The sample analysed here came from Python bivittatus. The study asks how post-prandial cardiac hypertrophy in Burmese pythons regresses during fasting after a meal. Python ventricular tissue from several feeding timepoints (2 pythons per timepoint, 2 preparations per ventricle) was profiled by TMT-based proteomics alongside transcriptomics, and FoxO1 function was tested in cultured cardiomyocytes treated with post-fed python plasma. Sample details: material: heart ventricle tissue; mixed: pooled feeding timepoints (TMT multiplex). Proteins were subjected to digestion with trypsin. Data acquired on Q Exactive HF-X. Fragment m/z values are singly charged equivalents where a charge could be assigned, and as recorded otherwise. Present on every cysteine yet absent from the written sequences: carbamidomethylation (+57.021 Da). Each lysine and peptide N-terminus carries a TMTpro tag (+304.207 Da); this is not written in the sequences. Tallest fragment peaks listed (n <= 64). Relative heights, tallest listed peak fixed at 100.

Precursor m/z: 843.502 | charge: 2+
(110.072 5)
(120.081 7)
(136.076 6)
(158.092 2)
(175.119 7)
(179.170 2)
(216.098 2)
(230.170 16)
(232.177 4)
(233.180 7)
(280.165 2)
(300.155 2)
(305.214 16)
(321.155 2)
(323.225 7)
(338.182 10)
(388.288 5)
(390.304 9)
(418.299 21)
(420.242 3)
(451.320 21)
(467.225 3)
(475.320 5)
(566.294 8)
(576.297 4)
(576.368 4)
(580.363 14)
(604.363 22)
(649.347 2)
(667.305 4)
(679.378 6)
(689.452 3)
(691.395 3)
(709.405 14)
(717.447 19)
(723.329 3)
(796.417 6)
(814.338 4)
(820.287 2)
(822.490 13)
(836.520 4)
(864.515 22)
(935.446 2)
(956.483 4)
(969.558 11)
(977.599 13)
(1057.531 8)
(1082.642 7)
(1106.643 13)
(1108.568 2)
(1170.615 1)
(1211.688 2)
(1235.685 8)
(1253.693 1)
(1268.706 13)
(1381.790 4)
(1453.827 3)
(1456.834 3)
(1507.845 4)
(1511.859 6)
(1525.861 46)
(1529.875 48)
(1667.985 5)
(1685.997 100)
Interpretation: LGELFLEEK (99%)
PTMs: only the fixed ones
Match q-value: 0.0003
Protein's organism: Python bivittatus
Residues whose order the peaks leave open: none
Explained peaks: [(120.081, "imm(F)"), (300.155, "int. GEL"), (305.214, "whole tag"), (390.304, "a1"), (418.299, "b1"), (451.320, "y1"), (475.320, "b2"), (576.368, "a3"), (580.363, "y2"), (604.363, "b3"), (689.452, "a4"), (691.395, "y3-H2O"), (709.405, "y3"), (717.447, "b4"), (822.490, "y4"), (836.520, "a5"), (864.515, "b5"), (969.558, "y5"), (977.599, "b6"), (1082.642, "y6"), (1106.643, "b7"), (1211.688, "y7"), (1235.685, "b8"), (1268.706, "y8"), (1685.997, "precursor")]